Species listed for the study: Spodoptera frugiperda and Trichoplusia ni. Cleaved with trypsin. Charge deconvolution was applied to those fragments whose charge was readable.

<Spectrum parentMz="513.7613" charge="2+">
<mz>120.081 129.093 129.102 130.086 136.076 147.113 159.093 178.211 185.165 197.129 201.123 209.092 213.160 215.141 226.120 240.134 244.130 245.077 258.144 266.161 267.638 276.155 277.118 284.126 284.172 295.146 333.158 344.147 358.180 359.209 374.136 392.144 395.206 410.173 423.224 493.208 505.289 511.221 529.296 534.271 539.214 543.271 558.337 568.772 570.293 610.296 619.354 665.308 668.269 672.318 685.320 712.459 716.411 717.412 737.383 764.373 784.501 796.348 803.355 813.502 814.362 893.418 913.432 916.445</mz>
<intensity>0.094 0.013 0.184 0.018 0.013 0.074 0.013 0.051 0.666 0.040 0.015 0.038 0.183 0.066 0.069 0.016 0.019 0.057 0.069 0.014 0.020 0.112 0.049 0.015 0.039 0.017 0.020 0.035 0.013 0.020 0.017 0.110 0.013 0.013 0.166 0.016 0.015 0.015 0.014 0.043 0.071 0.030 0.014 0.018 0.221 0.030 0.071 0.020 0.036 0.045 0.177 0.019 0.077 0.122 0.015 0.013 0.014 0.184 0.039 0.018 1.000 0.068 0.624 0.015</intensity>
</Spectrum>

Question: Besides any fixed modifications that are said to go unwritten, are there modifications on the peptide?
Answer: No modification to report.

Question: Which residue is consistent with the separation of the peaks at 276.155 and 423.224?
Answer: A difference of 147.069 is observed; it matches phenylalanine (F), residue mass 147.068.

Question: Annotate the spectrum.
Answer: 147.113 is y1 +K, 276.155 is y2 +E, 423.224 is y3 +F, 570.293 is y4 +F, 685.320 is y5 +D, 814.362 is y6 +E, 913.432 is y7 +V, 213.160 is b2 +IV, 129.102 is y1-H2O, 130.086 is y1-NH3, 258.144 is y2-H2O, 796.348 is y6-H2O, 185.165 is a2, 245.077 is ED internal, 277.118 is FE internal, 295.146 is FF internal, 344.147 is VED internal, 374.136 is EDF-H2O internal, 392.144 is EDF internal, 410.173 is DFF internal, 539.214 is EDFF internal, 120.081 is immonium F

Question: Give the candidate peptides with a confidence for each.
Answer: IVEDFFEK
Chance of being right: 99%

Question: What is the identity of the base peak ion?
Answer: m/z 814.362 represents y6, namely the last 6 residues (EDFFEK), charge 1+.

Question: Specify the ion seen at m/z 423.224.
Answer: The m/z 423.224 peak is y3, meaning the last 3 residues (FEK), charge 1+.

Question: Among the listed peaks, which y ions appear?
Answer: y1, y2, y3, y4, y5, y6 and y7.